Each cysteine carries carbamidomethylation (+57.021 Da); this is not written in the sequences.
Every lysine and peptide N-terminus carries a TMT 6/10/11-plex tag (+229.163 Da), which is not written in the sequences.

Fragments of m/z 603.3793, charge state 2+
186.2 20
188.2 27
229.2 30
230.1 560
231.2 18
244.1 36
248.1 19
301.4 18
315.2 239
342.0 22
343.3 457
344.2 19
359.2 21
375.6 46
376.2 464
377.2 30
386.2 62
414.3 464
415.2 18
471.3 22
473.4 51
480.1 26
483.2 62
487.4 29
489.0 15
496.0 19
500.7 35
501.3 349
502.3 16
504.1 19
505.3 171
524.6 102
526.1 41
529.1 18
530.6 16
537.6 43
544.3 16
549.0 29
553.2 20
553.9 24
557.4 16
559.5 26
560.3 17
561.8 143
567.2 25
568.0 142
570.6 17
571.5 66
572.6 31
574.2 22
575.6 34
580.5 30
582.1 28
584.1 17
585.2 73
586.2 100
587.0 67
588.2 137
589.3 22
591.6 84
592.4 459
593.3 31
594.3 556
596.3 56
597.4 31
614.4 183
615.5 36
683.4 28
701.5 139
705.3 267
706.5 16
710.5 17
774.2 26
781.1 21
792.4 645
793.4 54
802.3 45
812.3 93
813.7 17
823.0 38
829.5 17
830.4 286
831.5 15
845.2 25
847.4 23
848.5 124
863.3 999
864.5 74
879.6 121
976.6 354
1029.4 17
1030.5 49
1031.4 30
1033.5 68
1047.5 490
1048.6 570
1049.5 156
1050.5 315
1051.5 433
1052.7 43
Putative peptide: LASLSEK, near certain, 99%
Precursor error: +0.6 ppm; Measured neutral mass: 1204.744 Da
Labelled peaks: a1 315.2, b1 343.3, y1-NH3 359.2, y1 376.2, y1 M+1 377.2, a2 386.2, b2 414.3, b2 M+1 415.2, a3 473.4, y2-H2O 487.4, b3 501.3, b3 M+1 502.3, y2 505.3, y3-H2O 574.2, y3 592.4, y3 M+1 593.3, parent-H2O++ 594.3, b4-H2O 596.3, b4 614.4, b4 M+1 615.5, b5-H2O 683.4, b5 701.5, y4 705.3, y4 M+1 706.5, y5 792.4, y5 M+1 793.4, b6 830.4, b6 M+1 831.5, y6 863.3, y6 M+1 864.5

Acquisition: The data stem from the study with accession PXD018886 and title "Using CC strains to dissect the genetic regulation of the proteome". Taxon: Mus musculus. Conditions of this sample: material: liver; strain: Collaborative Cross inbred strains (mixed); mixed: 10 Collaborative Cross mice of both sexes plus pooled reference channel. Protein cleavage by trypsin. Spectra were acquired by CID fragmentation; the instrument was Orbitrap Fusion Lumos. Fragment m/z values are accurate only to about 0.5.